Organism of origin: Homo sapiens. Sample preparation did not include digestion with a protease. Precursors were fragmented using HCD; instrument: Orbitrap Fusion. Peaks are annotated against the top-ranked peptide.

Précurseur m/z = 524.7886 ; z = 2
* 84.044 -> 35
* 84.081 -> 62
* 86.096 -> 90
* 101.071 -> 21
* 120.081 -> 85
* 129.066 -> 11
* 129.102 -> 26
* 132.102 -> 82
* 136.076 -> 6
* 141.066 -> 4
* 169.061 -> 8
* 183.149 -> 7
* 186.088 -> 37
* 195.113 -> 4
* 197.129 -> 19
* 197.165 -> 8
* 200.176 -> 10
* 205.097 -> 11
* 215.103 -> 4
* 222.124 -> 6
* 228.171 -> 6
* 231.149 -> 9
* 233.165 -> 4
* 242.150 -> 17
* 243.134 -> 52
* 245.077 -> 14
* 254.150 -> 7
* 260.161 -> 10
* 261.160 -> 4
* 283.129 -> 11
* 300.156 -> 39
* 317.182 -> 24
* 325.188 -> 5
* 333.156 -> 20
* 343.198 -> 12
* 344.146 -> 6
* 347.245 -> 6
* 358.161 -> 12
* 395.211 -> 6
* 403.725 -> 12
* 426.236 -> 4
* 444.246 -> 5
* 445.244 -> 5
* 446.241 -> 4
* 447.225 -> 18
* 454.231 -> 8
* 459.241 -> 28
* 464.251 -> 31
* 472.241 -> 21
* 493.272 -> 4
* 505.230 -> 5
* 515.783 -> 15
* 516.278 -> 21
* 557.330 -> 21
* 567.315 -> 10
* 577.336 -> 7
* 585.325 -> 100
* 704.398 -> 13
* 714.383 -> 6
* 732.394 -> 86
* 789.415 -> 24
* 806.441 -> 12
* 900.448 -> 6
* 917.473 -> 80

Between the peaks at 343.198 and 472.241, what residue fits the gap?
Taking the difference yields 129.043, in agreement with glutamate (E), residue mass 129.043.

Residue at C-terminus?
L/I, that is, leucine or isoleucine.

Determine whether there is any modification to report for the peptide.
The answer is no.

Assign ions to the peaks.
132.102 y1 +L; 260.161 y2 +Q; 317.182 y3 +G; 464.251 y4 +F; 577.336 y5 +I; 228.171 b2 +KV; 343.198 b3 +D; 472.241 b4 +E; 585.325 b5 +I; 732.394 b6 +F; 789.415 b7 +G; 395.211 b7^2; 917.473 b8 +Q; 459.241 b8^2; 242.150 y2-18; 243.134 y2-17; 300.156 y3-17; 446.241 y4-18; 447.225 y4-17; 325.188 b3-18; 454.231 b4-18; 567.315 b5-18; 714.383 b6-18; 900.448 b8-17; 200.176 a2; 444.246 a4; 557.330 a5; 704.398 a6; 515.783 parent-18^2; 516.278 parent-17^2; 186.088 int GQ; 205.097 int FG; 215.103 int VD; 233.165 int IF-28; 245.077 int DE; 261.160 int IF; 333.156 int FGQ; 344.146 int VDE; 358.161 int DEI; 505.230 int DEIF; 84.044 E-18 immonium; 84.081 K-17 immonium; 86.096 L/I immonium; 101.071 Q immonium; 120.081 F immonium

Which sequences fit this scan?
KVDEIFGQL 0.99

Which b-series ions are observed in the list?
b2, b3, b4, b5, b6, b7 and b8.